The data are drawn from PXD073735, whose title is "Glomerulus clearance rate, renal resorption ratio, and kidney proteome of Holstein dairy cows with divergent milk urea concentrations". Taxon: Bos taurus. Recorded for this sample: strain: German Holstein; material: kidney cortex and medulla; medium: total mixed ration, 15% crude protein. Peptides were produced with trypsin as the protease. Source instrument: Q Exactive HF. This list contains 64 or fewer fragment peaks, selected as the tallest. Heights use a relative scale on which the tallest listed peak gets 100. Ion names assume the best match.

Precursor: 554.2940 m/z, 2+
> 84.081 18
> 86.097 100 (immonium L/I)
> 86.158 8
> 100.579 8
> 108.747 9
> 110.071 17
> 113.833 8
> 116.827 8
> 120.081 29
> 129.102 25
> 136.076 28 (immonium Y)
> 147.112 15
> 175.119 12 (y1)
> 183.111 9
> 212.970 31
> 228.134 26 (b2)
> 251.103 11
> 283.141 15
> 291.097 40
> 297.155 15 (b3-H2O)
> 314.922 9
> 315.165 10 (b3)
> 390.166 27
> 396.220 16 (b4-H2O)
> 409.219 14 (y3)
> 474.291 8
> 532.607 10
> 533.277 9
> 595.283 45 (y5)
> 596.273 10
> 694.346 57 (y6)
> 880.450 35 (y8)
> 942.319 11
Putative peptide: LNSVVGEYAR
Certainty: confident
Modifications: none
Elemental formula: C48H78N14O16
Mass error: +1.3 ppm
Bonds covered: 6 of 9
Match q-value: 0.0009
Protein match: Isoamyl acetate-hydrolyzing esterase 1 homolog (IAH1, Q3SZ16)
Position in protein: 155-164
Taxon: Bos taurus